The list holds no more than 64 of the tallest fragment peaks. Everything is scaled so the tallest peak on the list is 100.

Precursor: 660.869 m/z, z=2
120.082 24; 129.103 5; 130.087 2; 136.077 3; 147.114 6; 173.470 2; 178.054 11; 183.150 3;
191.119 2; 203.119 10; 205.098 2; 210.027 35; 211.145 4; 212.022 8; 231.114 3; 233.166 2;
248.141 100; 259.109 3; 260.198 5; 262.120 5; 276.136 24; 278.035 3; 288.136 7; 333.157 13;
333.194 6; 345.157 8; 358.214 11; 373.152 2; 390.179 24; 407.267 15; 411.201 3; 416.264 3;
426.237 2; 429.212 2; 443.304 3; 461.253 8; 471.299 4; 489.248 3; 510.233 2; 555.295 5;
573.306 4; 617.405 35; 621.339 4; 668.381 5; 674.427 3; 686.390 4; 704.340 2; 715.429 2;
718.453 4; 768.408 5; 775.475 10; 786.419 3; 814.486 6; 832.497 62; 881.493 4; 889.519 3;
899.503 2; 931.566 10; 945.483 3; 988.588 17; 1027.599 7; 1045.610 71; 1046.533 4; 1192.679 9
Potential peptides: {"[+57.0215]-AFGGVGGTPIFIK": 0.75, "something unlisted": 0.25}
Neutral mass: 1319.723 Da
Interpreted peaks: 248.141: a2; 1045.610: y11; 832.497: y8; 617.405: y5; 120.082: F immonium; 390.179: b4; 276.136: b2; 988.588: y10; 407.267: y3; 333.157: b3; 358.214: internal-PIF; 775.475: y7; 931.566: y9; 1192.679: y12; 461.253: a5; 1027.599: y11-18; 147.114: y1; 814.486: y8-18; 262.120: internal-FGG; 260.198: y2; 129.103: y1-18; 718.453: y6; 211.145: internal-PI; 471.299: internal-PIFI; 489.248: b5; 183.150: internal-PI-28; 130.087: y1-17; 205.098: internal-FG; 704.340: b8

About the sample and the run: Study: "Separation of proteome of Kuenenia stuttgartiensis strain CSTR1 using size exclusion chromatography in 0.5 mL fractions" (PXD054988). Sample source (organism): Candidatus Kuenenia stuttgartensis. Recorded for this sample: run type: fraction series; strain: CSTR1; material: cell extract; extract: size exclusion fraction F17 (0.5 mL); fraction: F17. The digestion used trypsin. For these measurements the instrument was Orbitrap Fusion and fragmentation was done by HCD.